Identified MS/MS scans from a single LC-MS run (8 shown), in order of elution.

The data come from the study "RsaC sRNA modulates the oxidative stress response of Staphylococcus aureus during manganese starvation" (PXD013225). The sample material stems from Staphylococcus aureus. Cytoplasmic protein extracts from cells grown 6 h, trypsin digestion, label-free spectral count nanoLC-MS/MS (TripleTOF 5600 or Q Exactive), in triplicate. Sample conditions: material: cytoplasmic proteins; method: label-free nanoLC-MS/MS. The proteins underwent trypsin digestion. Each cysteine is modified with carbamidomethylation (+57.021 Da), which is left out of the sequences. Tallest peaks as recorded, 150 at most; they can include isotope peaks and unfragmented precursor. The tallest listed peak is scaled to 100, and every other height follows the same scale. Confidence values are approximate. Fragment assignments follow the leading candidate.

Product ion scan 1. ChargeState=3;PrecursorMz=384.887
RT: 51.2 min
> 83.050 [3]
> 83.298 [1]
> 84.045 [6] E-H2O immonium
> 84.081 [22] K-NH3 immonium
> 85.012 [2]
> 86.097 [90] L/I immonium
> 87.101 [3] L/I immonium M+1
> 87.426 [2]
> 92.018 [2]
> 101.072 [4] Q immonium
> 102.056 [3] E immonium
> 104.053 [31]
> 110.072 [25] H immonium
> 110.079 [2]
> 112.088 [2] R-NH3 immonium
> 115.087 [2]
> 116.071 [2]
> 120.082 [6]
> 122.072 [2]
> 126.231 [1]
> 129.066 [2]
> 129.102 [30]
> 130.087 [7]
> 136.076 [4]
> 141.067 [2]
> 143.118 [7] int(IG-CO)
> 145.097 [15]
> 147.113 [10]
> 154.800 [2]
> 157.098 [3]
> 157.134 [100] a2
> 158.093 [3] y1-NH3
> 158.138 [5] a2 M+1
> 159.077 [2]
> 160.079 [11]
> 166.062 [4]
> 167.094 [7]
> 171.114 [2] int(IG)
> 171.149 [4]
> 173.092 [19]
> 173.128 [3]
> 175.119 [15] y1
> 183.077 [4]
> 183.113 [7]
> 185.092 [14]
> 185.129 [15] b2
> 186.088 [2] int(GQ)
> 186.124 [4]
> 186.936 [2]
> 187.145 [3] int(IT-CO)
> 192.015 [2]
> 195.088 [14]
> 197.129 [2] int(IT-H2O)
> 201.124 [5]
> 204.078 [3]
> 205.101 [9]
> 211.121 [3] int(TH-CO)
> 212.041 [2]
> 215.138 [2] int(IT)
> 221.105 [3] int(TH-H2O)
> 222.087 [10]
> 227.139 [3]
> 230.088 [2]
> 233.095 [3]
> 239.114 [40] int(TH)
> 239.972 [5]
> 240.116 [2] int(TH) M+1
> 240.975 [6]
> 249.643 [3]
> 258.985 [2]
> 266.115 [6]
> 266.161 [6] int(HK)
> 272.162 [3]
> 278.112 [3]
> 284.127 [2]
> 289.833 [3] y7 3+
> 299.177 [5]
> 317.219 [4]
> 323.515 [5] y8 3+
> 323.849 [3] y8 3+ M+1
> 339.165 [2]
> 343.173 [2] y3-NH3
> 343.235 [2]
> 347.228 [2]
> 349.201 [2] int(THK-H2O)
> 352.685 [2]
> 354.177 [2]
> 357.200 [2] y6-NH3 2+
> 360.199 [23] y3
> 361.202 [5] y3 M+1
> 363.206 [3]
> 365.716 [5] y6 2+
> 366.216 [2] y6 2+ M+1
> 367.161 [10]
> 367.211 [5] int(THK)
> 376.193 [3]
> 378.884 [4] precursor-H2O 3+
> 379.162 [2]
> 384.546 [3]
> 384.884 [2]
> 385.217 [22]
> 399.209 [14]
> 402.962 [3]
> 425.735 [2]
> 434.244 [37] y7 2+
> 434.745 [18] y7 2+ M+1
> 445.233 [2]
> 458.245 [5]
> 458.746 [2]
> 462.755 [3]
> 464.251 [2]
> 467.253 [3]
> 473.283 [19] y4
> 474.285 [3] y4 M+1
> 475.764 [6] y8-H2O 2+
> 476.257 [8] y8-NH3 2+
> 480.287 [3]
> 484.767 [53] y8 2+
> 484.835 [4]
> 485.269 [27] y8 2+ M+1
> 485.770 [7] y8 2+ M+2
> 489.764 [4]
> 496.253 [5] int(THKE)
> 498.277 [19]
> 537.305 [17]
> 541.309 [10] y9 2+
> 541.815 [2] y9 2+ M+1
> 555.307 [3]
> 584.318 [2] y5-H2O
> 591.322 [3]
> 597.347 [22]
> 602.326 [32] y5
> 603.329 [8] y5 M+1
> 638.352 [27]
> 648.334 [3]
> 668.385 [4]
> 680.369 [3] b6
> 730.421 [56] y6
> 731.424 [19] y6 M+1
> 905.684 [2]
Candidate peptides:
#1 AITHKEIGQR 0.99
Modified residues: none
Calculated mass: 1151.6411 Da
Explained intensity: 60%
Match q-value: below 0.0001
Protein: Translation initiation factor IF-3 (infC, P65139)
Residues: 130-139

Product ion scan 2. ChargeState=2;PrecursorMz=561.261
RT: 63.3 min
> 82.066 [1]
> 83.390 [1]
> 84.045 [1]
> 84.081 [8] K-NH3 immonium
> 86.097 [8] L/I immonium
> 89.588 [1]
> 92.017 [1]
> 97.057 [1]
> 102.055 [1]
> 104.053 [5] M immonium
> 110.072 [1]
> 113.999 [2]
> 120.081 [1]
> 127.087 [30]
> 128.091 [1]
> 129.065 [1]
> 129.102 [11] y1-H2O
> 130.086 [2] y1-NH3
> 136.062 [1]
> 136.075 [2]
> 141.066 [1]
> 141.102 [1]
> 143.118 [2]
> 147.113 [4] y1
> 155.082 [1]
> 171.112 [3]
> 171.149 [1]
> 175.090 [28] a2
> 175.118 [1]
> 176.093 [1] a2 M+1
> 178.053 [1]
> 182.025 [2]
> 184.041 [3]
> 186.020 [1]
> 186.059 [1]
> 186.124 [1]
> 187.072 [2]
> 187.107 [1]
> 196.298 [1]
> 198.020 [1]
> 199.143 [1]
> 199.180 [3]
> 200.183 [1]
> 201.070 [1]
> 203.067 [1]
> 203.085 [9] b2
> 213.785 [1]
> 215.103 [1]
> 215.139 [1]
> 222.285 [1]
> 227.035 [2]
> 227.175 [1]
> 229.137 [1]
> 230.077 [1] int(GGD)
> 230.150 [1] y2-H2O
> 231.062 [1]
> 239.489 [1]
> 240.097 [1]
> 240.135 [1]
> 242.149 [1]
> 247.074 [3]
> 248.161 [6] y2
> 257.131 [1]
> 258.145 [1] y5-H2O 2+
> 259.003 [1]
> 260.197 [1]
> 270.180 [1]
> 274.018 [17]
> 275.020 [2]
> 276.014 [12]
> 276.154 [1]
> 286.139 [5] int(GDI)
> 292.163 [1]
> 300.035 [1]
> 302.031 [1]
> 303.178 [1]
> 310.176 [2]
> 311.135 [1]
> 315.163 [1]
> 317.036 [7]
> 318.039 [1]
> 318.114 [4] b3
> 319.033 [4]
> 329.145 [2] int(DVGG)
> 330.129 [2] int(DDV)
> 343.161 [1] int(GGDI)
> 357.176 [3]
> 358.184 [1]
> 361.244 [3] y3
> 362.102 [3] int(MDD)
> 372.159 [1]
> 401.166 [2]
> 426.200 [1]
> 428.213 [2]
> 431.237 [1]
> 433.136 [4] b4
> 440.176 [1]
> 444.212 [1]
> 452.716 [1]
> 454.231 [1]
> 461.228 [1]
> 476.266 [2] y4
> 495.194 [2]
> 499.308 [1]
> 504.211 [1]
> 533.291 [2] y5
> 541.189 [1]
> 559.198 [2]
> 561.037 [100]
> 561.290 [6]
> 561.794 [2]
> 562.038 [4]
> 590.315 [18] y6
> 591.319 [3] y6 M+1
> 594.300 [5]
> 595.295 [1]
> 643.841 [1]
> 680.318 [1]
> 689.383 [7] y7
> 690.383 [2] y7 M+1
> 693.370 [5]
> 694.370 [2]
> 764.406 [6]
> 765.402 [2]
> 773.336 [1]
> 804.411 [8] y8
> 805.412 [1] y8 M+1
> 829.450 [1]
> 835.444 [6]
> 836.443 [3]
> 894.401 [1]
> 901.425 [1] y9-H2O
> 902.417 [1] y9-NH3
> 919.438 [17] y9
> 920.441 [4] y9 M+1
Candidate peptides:
#1 AMDDVGGDITK 0.99
Modified residues: none
Calculated mass: 1120.5070 Da
Explained intensity: 36%
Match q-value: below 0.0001
Protein: Aconitate hydratase A (acnA, P63433)
Residues: 106-116

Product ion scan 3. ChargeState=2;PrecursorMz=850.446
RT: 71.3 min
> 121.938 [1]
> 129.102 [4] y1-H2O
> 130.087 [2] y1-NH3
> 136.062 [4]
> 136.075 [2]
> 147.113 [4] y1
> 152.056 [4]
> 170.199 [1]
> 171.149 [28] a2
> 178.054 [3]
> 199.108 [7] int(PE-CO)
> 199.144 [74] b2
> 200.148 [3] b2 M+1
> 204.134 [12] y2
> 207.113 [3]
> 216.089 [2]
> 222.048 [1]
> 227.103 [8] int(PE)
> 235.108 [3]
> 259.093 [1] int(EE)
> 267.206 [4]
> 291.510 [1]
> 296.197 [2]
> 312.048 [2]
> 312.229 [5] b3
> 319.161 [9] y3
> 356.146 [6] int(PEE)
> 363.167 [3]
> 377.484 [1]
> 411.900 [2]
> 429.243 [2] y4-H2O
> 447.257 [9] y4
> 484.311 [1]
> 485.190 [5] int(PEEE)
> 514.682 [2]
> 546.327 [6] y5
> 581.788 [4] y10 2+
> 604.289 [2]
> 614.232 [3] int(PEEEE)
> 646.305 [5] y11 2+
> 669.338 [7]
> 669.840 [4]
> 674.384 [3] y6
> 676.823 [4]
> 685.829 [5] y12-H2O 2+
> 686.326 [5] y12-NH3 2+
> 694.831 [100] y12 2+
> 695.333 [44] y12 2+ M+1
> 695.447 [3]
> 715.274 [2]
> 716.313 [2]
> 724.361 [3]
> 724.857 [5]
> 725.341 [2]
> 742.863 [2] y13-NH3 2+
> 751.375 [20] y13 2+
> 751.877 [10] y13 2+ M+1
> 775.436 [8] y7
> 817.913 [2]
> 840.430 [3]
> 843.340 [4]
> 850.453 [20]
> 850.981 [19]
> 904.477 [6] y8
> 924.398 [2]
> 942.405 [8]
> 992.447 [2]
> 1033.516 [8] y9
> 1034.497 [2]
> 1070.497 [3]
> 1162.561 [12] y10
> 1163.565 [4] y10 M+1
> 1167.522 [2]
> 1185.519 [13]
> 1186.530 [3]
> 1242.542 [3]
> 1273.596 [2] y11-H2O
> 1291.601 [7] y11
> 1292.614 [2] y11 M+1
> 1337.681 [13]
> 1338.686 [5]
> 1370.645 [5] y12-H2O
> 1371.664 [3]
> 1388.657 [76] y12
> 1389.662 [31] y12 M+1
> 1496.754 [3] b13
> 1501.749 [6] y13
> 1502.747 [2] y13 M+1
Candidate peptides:
#1 VVIPEEEETQVKDGK 0.99
Modified residues: none
Calculated mass: 1698.8676 Da
Explained intensity: 75%
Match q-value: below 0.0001
Protein: Transcription termination/antitermination protein NusG (nusG, P0A095)
Residues: 43-57

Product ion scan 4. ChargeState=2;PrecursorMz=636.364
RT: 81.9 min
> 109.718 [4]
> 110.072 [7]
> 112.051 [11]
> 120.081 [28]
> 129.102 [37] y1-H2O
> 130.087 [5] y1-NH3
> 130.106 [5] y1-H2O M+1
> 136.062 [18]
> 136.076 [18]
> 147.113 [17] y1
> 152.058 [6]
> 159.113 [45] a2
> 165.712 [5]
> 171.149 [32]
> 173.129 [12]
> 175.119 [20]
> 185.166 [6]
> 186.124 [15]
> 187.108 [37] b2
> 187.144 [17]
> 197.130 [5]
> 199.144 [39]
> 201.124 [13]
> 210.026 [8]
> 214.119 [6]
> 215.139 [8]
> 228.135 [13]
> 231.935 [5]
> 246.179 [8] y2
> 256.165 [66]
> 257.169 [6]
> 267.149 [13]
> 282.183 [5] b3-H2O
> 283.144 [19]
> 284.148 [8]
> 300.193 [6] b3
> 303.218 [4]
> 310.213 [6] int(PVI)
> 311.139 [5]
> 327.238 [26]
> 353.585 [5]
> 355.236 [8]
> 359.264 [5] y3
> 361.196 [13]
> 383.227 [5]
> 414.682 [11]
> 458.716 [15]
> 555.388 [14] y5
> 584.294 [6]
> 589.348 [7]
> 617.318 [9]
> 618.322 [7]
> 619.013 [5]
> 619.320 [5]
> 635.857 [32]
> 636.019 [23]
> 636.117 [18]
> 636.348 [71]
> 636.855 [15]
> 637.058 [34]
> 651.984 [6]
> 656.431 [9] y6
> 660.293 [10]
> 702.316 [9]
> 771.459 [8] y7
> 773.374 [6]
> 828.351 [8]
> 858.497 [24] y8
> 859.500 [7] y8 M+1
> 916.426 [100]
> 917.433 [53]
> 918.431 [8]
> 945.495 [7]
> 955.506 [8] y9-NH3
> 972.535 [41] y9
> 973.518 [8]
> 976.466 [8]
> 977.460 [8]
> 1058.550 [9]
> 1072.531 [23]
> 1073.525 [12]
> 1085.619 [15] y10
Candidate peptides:
#1 SVINSDTPVIVK 0.99
Modified residues: none
Calculated mass: 1270.7133 Da
Explained intensity: 23%
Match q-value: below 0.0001
Another precursor seems to contribute: VVGVPSDQWQR (2+), giving y1 175.119, b2 199.144, b3 256.165, b4 355.236, y4 617.318, y7 916.426

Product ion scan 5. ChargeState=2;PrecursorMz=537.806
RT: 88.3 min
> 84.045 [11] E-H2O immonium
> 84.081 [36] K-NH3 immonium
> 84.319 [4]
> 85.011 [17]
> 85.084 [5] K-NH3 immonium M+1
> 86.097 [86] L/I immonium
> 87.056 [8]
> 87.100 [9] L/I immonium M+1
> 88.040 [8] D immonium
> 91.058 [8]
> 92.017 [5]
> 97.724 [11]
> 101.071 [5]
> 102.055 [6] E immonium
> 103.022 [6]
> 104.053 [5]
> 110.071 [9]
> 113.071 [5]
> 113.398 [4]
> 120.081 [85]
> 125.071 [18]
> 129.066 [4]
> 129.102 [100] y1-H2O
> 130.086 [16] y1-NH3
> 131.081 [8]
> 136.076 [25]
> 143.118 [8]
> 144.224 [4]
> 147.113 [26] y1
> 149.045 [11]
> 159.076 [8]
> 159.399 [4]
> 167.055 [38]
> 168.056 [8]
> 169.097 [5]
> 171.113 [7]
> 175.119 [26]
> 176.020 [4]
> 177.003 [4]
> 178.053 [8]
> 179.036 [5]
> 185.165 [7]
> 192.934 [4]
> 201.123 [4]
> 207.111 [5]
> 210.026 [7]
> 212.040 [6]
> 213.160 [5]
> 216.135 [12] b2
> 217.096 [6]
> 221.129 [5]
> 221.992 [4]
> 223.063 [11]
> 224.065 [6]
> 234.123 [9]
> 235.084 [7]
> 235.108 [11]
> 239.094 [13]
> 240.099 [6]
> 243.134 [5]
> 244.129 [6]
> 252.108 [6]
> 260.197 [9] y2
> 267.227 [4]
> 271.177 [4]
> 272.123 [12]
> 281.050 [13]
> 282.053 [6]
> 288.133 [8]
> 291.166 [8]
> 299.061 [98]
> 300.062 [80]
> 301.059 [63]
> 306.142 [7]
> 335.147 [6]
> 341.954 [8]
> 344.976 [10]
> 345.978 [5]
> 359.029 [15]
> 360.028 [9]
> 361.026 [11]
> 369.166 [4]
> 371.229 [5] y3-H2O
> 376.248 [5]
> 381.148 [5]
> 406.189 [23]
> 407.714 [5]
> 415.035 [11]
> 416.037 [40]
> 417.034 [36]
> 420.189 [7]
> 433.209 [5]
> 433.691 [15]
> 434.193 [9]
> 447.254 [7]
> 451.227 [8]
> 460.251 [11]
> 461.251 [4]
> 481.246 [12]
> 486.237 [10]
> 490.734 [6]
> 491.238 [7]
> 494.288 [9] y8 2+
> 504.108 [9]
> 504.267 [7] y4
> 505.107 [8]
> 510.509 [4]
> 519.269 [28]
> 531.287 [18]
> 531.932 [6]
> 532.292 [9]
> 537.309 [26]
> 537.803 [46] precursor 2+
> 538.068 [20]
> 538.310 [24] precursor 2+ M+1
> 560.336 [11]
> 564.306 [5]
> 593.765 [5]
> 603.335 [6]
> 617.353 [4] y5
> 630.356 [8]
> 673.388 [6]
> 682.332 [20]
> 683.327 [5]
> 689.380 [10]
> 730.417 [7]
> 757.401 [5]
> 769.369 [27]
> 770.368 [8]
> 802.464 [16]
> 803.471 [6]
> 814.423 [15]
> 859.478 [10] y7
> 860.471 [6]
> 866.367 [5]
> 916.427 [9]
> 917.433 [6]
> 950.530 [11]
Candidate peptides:
#1 SKEIIDELK 0.90
Modified residues: none
Calculated mass: 1073.5968 Da
Explained intensity: 23%
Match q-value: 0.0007
Protein: Translation initiation factor IF-2 (infB, P65133)
Residues: 17-25

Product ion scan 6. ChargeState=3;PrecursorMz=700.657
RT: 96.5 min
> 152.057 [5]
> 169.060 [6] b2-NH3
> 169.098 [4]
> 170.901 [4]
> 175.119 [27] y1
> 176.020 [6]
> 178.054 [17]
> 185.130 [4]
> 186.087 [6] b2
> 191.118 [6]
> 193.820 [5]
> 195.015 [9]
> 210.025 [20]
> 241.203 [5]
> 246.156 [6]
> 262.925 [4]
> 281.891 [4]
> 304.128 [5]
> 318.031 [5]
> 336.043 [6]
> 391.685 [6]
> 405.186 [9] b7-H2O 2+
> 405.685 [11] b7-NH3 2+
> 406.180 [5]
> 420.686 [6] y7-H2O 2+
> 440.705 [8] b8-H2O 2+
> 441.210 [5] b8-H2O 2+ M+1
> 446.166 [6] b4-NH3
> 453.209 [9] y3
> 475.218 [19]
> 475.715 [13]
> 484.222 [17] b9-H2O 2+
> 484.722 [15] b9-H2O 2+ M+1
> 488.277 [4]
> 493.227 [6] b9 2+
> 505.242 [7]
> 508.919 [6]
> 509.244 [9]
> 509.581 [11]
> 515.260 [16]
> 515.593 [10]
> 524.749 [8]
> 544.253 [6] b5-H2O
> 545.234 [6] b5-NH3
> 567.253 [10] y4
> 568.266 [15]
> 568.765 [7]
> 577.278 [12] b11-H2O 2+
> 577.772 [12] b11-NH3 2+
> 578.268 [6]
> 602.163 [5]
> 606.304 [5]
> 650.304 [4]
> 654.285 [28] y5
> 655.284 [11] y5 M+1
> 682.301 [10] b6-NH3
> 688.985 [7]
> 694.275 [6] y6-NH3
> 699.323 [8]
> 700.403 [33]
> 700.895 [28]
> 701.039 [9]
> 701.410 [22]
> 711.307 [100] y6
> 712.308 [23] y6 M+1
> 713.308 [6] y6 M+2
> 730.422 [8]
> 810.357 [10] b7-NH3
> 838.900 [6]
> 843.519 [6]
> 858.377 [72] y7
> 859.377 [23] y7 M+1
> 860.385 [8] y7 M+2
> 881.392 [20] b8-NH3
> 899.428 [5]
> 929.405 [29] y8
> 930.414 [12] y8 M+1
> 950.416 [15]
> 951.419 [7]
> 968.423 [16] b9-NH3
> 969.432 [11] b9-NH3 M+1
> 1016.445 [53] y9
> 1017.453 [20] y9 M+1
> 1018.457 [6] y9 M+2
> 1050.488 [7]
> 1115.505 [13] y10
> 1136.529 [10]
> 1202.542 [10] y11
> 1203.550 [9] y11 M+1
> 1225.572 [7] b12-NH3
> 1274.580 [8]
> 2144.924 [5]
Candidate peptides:
#1 QGYNVHQASVSAFGSNYDR 0.99
Modified residues: none
Calculated mass: 2098.9457 Da
Explained intensity: 60%
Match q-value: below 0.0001

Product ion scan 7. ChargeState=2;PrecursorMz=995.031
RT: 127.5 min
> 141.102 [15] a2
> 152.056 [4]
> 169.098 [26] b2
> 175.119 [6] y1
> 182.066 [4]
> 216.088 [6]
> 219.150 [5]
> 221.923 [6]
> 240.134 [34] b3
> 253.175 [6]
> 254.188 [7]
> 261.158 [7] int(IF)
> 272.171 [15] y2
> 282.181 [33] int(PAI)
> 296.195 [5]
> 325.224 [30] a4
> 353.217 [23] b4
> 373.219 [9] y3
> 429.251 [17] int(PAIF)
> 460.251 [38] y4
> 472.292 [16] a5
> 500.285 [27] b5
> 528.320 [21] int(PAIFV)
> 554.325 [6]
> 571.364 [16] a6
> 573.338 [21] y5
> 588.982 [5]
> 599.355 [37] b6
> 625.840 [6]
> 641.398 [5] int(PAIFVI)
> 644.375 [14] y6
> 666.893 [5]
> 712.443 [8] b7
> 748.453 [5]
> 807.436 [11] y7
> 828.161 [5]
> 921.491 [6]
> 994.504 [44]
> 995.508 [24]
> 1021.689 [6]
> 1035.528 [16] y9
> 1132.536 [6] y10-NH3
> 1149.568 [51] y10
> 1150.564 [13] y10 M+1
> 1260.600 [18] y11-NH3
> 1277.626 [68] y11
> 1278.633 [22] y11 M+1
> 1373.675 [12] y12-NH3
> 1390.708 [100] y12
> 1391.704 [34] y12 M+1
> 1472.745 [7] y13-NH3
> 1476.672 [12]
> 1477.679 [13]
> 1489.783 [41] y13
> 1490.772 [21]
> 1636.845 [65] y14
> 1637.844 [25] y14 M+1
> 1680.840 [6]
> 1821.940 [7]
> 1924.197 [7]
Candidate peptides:
#1 APAIFVIQNNNYAISTPR 0.99
Modified residues: none
Calculated mass: 1988.0480 Da
Explained intensity: 80%
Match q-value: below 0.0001
Protein: Pyruvate dehydrogenase E1 component subunit alpha (pdhA, P60089)
Residues: 195-212

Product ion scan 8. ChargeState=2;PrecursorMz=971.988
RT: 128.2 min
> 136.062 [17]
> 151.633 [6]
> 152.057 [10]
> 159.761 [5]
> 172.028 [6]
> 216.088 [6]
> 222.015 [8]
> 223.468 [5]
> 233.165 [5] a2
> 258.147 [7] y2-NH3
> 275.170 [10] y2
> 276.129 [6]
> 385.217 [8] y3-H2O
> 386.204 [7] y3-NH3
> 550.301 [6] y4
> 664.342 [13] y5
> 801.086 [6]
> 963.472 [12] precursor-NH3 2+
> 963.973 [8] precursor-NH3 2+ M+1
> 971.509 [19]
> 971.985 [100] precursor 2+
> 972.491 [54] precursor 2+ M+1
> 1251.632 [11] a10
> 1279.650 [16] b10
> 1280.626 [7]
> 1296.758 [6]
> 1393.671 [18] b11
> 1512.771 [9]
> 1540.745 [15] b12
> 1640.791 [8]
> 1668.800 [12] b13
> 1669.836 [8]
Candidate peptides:
#1 LFDEFRETQINFQQK 0.90
Modified residues: none
Calculated mass: 1941.9585 Da
Explained intensity: 69%
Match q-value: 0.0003
Protein: UPF0342 protein SAV1845 (SAV1845, Q99T33)
Residues: 41-55